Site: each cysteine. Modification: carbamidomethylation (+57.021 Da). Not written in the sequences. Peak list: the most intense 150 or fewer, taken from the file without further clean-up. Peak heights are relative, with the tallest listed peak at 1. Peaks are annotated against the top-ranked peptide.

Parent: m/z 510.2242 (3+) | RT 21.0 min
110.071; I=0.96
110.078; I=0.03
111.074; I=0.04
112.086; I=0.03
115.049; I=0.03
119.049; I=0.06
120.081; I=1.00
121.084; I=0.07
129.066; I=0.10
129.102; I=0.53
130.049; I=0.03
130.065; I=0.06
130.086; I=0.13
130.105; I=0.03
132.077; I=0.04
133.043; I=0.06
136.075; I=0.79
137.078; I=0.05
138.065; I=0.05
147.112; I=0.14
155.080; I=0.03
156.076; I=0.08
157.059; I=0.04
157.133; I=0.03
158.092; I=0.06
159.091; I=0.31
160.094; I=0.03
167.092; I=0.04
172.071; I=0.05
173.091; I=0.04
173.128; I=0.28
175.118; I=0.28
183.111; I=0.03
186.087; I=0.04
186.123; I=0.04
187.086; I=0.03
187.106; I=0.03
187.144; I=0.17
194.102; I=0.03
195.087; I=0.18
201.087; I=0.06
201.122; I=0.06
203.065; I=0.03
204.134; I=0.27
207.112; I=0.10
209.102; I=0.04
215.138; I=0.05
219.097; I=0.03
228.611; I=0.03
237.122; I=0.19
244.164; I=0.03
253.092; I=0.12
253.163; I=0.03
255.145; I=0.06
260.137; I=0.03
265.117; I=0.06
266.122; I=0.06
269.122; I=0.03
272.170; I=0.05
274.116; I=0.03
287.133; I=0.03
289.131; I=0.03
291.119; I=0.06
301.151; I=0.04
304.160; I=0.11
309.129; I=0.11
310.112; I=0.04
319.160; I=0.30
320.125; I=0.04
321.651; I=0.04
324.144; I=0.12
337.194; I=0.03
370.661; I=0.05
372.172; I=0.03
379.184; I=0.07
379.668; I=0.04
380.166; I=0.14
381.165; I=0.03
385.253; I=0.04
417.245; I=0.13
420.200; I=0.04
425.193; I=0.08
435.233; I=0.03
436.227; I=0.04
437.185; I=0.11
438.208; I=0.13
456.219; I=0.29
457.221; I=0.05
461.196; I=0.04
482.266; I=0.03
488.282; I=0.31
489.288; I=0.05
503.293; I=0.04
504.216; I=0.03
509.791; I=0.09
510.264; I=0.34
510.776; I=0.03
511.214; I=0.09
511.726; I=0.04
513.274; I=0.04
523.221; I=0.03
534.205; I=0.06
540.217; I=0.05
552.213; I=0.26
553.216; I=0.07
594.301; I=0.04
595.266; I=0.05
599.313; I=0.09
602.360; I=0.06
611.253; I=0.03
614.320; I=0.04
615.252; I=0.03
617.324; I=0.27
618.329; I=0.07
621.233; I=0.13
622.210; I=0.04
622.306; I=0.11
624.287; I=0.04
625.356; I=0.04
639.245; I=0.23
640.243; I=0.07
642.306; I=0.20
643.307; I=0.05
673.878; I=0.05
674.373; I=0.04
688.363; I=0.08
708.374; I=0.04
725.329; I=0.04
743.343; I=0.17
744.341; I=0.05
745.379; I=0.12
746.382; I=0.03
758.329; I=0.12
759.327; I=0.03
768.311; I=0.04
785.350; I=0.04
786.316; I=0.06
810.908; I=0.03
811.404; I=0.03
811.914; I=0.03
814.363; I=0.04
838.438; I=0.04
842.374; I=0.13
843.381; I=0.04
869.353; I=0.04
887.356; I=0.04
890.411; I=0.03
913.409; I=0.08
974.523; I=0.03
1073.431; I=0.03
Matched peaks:
imm F: 120.081
imm H: 110.071
y1-H2O: 129.102
imm W: 159.091
y3: 319.160
y4: 456.219
y2: 204.134
b6: 552.213
b7: 639.245
b2: 195.087
y6: 743.343
y1: 147.112
b4: 380.166
y4-H2O: 438.208
b7-H2O: 621.233
y1-NH3: 130.086
int. WH: 324.144
int. HN(+0.98): 253.092
b5: 437.185
b3: 309.129
int. AG: 129.066
int. TWH: 425.193
b7 iso1: 640.243
imm F iso1: 121.084
b6 iso1: 553.216
b3-H2O: 291.119
b8: 786.316
b6-H2O: 534.205
int. NA-CO: 158.092
y4 iso1: 457.221
y6 iso1: 744.341
int. TWHN(+0.98): 540.217
int. GN: 172.071
int. HN(+0.98)G: 310.112
b9-H2O: 869.353
int. NA: 186.087
b8-H2O: 768.311
b7(2+): 320.125
y3-H2O: 301.151
imm H iso1: 111.074
a2: 167.092
b9: 887.356
y6-H2O: 725.329
y2-H2O: 186.123
y5(2+): 321.651
a7: 611.253
b4 iso1: 381.165
y2-NH3: 187.106
y7: 890.411
b5(2+): 219.097
int. DS: 203.065
imm W iso1: 160.094
y6(2+): 372.172
b10: 1073.431
p-H2O(3+): 504.216
y4(2+): 228.611
Assignment: HGNAGDSFTWHN(+0.98)GK [high, 99%]
Modifications: deamidation on N12 | Chemical formula: C66H89N21O22 | Precursor error: +1.1 ppm | Cleavages seen: 12 of 13 | Protein: Angiopoietin-related protein 2 (ANGPTL2, Q9UKU9) | Organism: Homo sapiens | Precursor neutral mass: 1527.651 Da

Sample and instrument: The biological source of the sample is Homo sapiens. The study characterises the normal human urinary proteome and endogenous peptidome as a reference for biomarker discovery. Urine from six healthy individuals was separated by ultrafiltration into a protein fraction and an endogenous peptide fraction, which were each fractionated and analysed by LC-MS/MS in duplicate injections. Dissociation method: HCD.